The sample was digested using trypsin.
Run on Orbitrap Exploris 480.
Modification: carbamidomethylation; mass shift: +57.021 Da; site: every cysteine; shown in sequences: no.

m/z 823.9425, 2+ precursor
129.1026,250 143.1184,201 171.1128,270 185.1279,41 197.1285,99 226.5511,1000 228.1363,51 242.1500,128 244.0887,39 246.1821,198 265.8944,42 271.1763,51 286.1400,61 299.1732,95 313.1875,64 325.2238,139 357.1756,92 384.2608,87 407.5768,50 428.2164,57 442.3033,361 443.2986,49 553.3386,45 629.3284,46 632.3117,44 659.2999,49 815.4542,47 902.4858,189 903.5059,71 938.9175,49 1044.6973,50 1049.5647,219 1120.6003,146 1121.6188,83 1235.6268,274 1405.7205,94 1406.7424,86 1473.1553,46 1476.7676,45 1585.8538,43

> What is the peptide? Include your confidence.
VAAGLDAFSSSAQPVKV
Confidence: 99%

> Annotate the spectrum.
442.3033 is y4; 1235.6268 is y12; 171.1128 is b2; 1049.5647 is y10; 143.1184 is a2; 246.1821 is y2; 902.4858 is y9; 1120.6003 is y11; 325.2238 is int. PVK; 242.1500 is b3; 197.1285 is int. PV; 299.1732 is b4; 1405.7205 is y14; 357.1756 is int. AGLD; 313.1875 is int. AAGL; 286.1400 is int. GLD; 271.1763 is a4; 815.4542 is y8; 1476.7676 is y15; 553.3386 is y5-NH3

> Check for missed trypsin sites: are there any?
Missed sites: 1, after K16.

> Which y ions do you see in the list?
y2, y4, y8, y9, y10, y11, y12, y14 and y15.

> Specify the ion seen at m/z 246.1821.
The ion observed at m/z 246.1821 is y2. It represents the last 2 residues (KV), charge 1+.

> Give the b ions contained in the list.
b2, b3 and b4.